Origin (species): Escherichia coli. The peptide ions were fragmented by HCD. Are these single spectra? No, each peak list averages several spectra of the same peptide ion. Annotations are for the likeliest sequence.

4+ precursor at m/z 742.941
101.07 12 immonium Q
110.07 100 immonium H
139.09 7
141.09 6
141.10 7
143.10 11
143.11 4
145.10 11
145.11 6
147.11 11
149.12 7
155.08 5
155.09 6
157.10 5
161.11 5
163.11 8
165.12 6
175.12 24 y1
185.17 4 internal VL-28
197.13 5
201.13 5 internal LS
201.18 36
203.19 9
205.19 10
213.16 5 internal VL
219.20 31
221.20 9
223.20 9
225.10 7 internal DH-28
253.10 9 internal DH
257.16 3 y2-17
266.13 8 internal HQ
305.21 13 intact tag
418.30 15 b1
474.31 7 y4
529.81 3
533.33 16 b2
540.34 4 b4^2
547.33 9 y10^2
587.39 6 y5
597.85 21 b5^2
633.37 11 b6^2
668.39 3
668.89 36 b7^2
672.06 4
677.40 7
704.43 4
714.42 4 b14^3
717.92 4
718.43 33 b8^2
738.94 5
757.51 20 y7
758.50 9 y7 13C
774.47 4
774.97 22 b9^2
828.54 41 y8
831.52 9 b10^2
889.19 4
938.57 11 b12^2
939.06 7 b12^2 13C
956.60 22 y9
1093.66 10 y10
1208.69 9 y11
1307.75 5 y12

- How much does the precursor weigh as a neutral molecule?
  A neutral mass of 2967.735 Da follows from (m/z − 1.00728) × 4.

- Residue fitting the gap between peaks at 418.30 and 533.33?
  The residue matching the gap of 115.03 is aspartate (D), residue mass 115.03.

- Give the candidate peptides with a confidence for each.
  * (itraq8)-LDK(itraq8)NDAAVLLVDHQAGLLSLVR (prob. 99%)

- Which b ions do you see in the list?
  b1, b2, b4, b5, b6, b7, b8, b9, b10, b12 and b14.

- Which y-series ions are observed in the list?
  y1, y4, y5, y7, y8, y9, y10, y11 and y12.

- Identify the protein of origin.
  Probable hydrolase YcaC (ycaC, P21367), residues 8 to 29.

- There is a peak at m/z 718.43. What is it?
  The peak at m/z 718.43 is the ion b8^2, which here means the first 8 residues (LDKNDAAV), charge 2+.